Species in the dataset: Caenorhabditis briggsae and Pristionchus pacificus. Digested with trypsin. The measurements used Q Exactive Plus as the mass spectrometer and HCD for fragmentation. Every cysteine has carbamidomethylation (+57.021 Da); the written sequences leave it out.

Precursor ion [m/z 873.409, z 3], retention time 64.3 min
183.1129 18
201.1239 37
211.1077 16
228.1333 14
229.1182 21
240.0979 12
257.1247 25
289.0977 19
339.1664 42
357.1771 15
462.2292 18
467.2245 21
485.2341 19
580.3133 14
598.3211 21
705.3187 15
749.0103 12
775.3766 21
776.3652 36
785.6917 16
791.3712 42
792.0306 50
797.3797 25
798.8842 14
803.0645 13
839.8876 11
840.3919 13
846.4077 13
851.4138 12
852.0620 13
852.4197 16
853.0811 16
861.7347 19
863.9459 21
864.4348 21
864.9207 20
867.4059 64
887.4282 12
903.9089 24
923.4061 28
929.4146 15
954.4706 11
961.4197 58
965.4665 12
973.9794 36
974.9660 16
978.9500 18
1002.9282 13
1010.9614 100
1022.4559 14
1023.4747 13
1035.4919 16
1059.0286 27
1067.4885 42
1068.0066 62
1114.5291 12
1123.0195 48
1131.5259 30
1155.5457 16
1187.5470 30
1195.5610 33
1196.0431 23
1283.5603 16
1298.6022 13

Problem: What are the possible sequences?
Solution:
1) EVQQLVDEEHKNFVM[Oxidation]AQDTADR [firm]

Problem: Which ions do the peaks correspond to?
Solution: 201.1239 is a2, 211.1077 is b2-H2O, 228.1333 is internal VQ, 229.1182 is b2, 257.1247 is internal QQ, 339.1664 is b3-H2O, 357.1771 is b3, 462.2292 is y4, 467.2245 is b4-H2O, 485.2341 is b4, 580.3133 is b5-H2O, 598.3211 is b5, 705.3187 is y6, 776.3652 is y7, 798.8842 is b13(2+), 867.4059 is precursor-H2O(3+), 903.9089 is y15(2+), 961.4197 is y16(2+), 978.9500 is y17-CH4SO(2+), 1010.9614 is y17(2+), 1022.4559 is y9, 1035.4919 is y18-CH4SO(2+), 1067.4885 is y18(2+), 1123.0195 is y19-NH3(2+), 1131.5259 is y19(2+), 1195.5610 is y20(2+), 1283.5603 is y11

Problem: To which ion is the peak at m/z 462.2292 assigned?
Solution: m/z 462.2292, ion y4, the last 4 residues (TADR), charge 1+.

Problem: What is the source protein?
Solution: Paramyosin (unc-15, A8XEM5, Caenorhabditis briggsae), residues 777 to 798 (other genes whose proteins hold it: 1).

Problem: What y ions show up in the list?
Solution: y4, y6, y7, y9, y11, y15, y16, y17, y18, y19 and y20.

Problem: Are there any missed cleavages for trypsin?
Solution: missed=1; after K11.